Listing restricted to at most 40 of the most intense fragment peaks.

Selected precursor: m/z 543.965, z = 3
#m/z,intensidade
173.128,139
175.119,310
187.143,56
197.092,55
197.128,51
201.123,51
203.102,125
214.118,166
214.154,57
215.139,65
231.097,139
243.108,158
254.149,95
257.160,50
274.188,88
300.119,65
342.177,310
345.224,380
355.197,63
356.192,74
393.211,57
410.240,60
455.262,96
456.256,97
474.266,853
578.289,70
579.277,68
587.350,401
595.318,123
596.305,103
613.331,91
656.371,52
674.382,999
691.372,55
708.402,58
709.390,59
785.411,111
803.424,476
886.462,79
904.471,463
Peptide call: VNQIGTITESIEAVR
How sure: 0.99
Alternative assignments: n/a
Molecular formula: C69H120N20O25
Calculated mass: 1628.8733 Da
Cleavages seen: 12 of 14
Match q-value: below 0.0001
Precursor neutral mass: 1628.873 Da
Order not shown by the fragments: V1-N2, G5-T6
Annotated peaks: 173.128 [internal SI-CO], 175.119 [y1], 187.143 [internal TI-CO], 197.092 [b2-NH3], 197.128 [internal TI-H2O], 201.123 [internal SI], 203.102 [internal TE-CO], 214.118 [b2], 215.139 [internal TI], 231.097 [internal TE], 243.108 [internal NQ], 257.160 [y2-NH3], 274.188 [y2], 342.177 [b3], 345.224 [y3], 356.192 [internal NQI], 393.211 [y7-H2O++], 455.262 [b4], 456.256 [y4-H2O], 474.266 [y4], 587.350 [y5], 595.318 [b6-H2O], 596.305 [b6-NH3], 613.331 [b6], 656.371 [y6-H2O], 674.382 [y6], 708.402 [b7-H2O], 709.390 [b7-NH3], 785.411 [y7-H2O], 803.424 [y7], 886.462 [y8-H2O], 904.471 [y8]

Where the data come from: This sample is of Chlamydomonas reinhardtii origin. Recorded for this sample: material: soluble secretome of mating gametes; extract: SDS-PAGE gel slice, tryptic digest. Enzyme: trypsin. The instrument was Orbitrap Fusion.